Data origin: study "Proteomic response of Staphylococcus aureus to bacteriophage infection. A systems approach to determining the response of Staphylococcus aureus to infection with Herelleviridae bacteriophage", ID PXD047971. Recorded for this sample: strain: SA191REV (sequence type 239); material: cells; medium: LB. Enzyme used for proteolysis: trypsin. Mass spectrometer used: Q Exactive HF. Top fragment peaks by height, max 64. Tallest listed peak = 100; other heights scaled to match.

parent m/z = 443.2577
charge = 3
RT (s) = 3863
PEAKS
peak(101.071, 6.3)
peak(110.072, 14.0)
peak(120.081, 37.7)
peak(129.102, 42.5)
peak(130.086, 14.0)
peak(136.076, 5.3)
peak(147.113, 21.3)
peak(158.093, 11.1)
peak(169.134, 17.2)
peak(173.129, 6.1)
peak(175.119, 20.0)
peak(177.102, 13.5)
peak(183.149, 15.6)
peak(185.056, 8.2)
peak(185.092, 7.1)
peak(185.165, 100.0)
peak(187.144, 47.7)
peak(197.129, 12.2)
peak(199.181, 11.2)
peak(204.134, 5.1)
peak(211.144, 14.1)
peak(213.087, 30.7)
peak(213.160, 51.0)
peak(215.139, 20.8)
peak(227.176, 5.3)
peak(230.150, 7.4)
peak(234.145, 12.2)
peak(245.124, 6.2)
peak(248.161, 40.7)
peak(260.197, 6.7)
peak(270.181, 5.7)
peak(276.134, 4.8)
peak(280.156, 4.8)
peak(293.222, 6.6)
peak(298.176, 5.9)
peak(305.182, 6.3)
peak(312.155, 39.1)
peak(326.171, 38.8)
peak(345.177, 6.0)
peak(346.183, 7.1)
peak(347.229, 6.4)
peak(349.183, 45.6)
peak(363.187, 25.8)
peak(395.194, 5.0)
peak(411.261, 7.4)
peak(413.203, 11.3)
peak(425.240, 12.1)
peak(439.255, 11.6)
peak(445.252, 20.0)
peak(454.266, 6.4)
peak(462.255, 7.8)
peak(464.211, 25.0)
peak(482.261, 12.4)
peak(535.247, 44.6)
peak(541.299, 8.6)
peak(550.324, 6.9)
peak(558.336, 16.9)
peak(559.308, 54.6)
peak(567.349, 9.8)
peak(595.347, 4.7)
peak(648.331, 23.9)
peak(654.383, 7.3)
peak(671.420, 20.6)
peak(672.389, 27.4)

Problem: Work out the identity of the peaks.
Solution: 175.119 is y1, 349.183 is y3, 464.211 is y4, 535.247 is y5, 648.331 is y6, 454.266 is b4, 567.349 is b5, 158.093 is y1-NH3, 245.124 is y2-NH3, 550.324 is b5-NH3

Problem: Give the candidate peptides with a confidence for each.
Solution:
1. LKPDLIIADSSR (almost certain, 98%)
Likely co-fragmented peptide: IVLPVDTK, charge 2, m/z 442.78; its peaks: 147.113 is y1, 213.160 is b2, 248.161 is y2, 363.187 is y3, 462.255 is y4, 559.308 is y5, 672.389 is y6